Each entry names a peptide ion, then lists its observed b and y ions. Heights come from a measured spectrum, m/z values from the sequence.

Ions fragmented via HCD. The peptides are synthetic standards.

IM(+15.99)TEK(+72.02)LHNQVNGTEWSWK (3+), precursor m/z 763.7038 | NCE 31
147.113 86 y(1)
261.127 88 b(2)
333.192 94 y(2)
362.174 34 b(3)
420.224 34 y(3)
528.263 4 b(8)++
606.303 27 y(4)
691.333 10 b(5)
735.346 17 y(5)
743.347 41 y(12)++
799.889 15 y(13)++
804.417 4 b(6)
836.394 1 y(6)
893.415 10 y(7)
899.947 8 y(14)++
964.469 29 y(15)++
1007.458 74 y(8)
1014.992 100 y(16)++
1088.510 50 y(17)++
1106.526 15 y(9)
1183.578 13 b(9)
1234.585 14 y(10)
1348.628 21 y(11)
1485.687 4 y(12)

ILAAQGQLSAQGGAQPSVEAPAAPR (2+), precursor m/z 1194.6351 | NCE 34
175.119 33 y(1)
227.175 35 b(2)
272.172 48 y(2)
298.213 40 b(3)
343.209 16 y(3)
369.250 15 b(4)
511.299 77 y(5)
582.336 65 y(6)
682.388 18 b(7)
711.378 24 y(7)
994.532 100 y(10)
1193.627 14 y(12)
1250.649 20 y(13)
1307.670 62 y(14)
1435.729 29 y(15)
1593.798 31 y(17)
1975.024 15 b(21)

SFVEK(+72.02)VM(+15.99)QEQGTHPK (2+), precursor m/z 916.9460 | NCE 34
147.113 16 y(1)
235.108 100 b(2)
244.166 65 y(2)
334.176 47 b(3)
381.224 26 y(3)
463.219 22 b(4)
482.272 5 y(4)
539.294 30 y(5)
585.782 9 y(10)++
663.335 25 b(5)
667.352 18 y(6)
685.840 12 y(11)++
750.362 6 y(12)++
762.403 10 b(6)
796.395 30 y(7)
924.453 36 y(8)
1071.489 65 y(9)
1170.557 50 y(10)
1370.673 22 y(11)
1499.716 22 y(12)
1589.726 5 b(13)

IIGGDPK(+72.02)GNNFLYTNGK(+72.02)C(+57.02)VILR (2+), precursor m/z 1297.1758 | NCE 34
175.119 100 y(1)
227.175 53 b(2)
288.203 77 y(2)
401.287 75 y(3)
456.245 38 b(5)
500.355 34 y(4)
553.298 7 b(6)
704.884 7 y(11)++
753.414 32 b(7)
810.436 10 b(8)
917.524 18 y(7)
924.479 11 b(9)
1185.590 16 b(11)
1298.674 55 b(12)
1840.937 21 y(15)

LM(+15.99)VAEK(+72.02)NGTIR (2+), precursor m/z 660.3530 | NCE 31
175.119 39 y(1)
261.127 80 b(2)
288.203 4 y(2)
360.195 31 b(3)
389.251 8 y(3)
431.232 7 b(4)
445.241 4 y(7)++
446.272 18 y(4)
466.231 2 b(8)++
530.293 8 y(9)++
560.275 3 b(5)
560.315 21 y(5)
603.811 5 y(10)++
760.431 38 y(6)
889.474 46 y(7)
960.511 79 y(8)
1059.579 100 y(9)

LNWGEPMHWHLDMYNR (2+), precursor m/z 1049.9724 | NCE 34
175.119 100 y(1)
228.134 24 b(2)
414.214 40 b(3)
471.235 18 b(4)
583.266 60 y(4)
698.293 19 y(5)
948.436 96 y(7)
1134.515 51 y(8)
1499.667 24 y(11)

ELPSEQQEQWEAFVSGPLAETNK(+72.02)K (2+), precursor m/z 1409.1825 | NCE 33
243.134 9 b(2)
347.229 23 y(2)
461.272 22 y(3)
562.320 50 y(4)
691.362 44 y(5)
762.399 34 y(6)
812.378 10 b(7)
972.536 35 y(8)
1029.557 67 y(9)
1116.589 100 y(10)
1215.658 52 y(11)
1255.559 7 b(10)
1362.726 36 y(12)
1433.763 46 y(13)
1562.806 28 y(14)
1748.885 19 y(15)

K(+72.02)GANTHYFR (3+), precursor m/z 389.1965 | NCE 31
175.119 40 y(1)
258.145 18 b(2)
311.658 18 y(4)++
322.187 19 y(2)
329.182 11 b(3)
341.169 4 b(6)++
362.182 13 y(5)++
419.204 20 y(6)++
422.701 1 b(7)++
443.225 4 b(4)
454.722 18 y(7)++
483.233 100 y(8)++
485.251 58 y(3)
496.235 1 b(8)++
544.273 5 b(5)
622.310 29 y(4)
681.331 3 b(6)
723.357 14 y(5)
837.400 4 y(6)

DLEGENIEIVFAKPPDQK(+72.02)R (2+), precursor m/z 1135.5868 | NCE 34
175.119 100 y(1)
229.118 11 b(2)
358.161 5 b(3)
375.235 7 y(2)
503.294 24 y(3)
544.225 6 b(5)
618.321 5 y(4)
629.351 6 y(10)++
658.268 7 b(6)
715.373 6 y(5)
771.352 11 b(7)
812.426 77 y(6)
900.395 6 b(8)
940.521 14 y(7)
1011.558 16 y(8)
1013.479 15 b(9)
1158.627 28 y(9)
1257.695 20 y(10)
1370.779 11 y(11)
1499.822 14 y(12)
1555.800 6 b(14)
1612.906 5 y(13)

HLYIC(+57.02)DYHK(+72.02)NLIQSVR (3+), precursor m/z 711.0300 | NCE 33
175.119 45 y(1)
251.150 100 b(2)
274.187 8 y(2)
361.219 18 y(3)
414.214 15 b(3)
489.278 26 y(4)
527.298 8 b(4)
583.836 24 y(9)++
602.362 32 y(5)
665.367 21 y(10)++
687.328 9 b(5)
715.446 24 y(6)
829.489 83 y(7)
1029.605 79 y(8)
1166.664 22 y(9)
1329.727 8 y(10)
1444.754 8 y(11)

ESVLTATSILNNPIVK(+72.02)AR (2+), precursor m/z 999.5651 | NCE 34
175.119 23 y(1)
217.082 7 b(2)
246.156 17 y(2)
316.150 23 b(3)
429.234 6 b(4)
446.272 33 y(3)
530.282 4 b(5)
545.341 16 y(4)
601.319 5 b(6)
702.367 3 b(7)
755.477 59 y(6)
869.520 37 y(7)
983.563 72 y(8)
1096.647 100 y(9)
1209.731 41 y(10)
1243.653 11 b(12)
1296.763 70 y(11)
1397.811 68 y(12)
1468.848 47 y(13)
1552.858 6 b(15)
1569.896 42 y(14)
1682.980 5 y(15)